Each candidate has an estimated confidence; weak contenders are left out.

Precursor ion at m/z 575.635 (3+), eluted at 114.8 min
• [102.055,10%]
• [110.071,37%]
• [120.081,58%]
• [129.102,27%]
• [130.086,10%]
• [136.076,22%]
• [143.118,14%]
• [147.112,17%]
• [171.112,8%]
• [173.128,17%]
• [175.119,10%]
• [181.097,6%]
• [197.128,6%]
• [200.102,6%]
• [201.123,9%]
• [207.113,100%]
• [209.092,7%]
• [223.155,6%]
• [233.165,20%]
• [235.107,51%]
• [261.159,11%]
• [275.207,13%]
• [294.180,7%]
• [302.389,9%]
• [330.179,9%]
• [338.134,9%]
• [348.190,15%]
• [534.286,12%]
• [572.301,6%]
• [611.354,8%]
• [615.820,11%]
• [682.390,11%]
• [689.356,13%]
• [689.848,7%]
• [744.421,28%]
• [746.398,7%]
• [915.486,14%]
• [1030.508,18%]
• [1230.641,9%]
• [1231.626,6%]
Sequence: SFLFSLDGNPLSGDKK
Probability correct: 0.99
Share of listed intensity explained: 73%
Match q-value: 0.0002
Protein match: Sodium channel protein type 3 subunit alpha (Scn3a, A2ASI5)
Species: Mus musculus
Order not fixed by the main ion series: S1-F2, G8-N9, P10-L11, S12-D14
Peak assignments:
• [102.055,10%] = ?
• [110.071,37%] = ?
• [120.081,58%] = F immonium
• [129.102,27%] = y1-H2O
• [130.086,10%] = y1-NH3
• [136.076,22%] = ?
• [143.118,14%] = ?
• [147.112,17%] = y1
• [171.112,8%] = ?
• [173.128,17%] = int(SL-CO)
• [175.119,10%] = ?
• [181.097,6%] = ?
• [197.128,6%] = ?
• [200.102,6%] = ?
• [201.123,9%] = int(SL)
• [207.113,100%] = a2
• [209.092,7%] = ?
• [223.155,6%] = ?
• [233.165,20%] = int(FL-CO)
• [235.107,51%] = b2
• [261.159,11%] = int(FL)
• [275.207,13%] = y2
• [294.180,7%] = ?
• [302.389,9%] = ?
• [330.179,9%] = b3-H2O
• [338.134,9%] = ?
• [348.190,15%] = b3
• [534.286,12%] = y5
• [572.301,6%] = y11++
• [611.354,8%] = ?
• [615.820,11%] = y12++
• [682.390,11%] = ?
• [689.356,13%] = y13++
• [689.848,7%] = y13++ iso1
• [744.421,28%] = y7
• [746.398,7%] = ?
• [915.486,14%] = y9
• [1030.508,18%] = y10
• [1230.641,9%] = y12
• [1231.626,6%] = y12 iso1

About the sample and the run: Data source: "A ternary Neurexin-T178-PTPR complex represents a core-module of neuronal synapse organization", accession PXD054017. The study covers Mus musculus and Rattus norvegicus. Proteolysis was carried out with trypsin. Fragmented by HCD.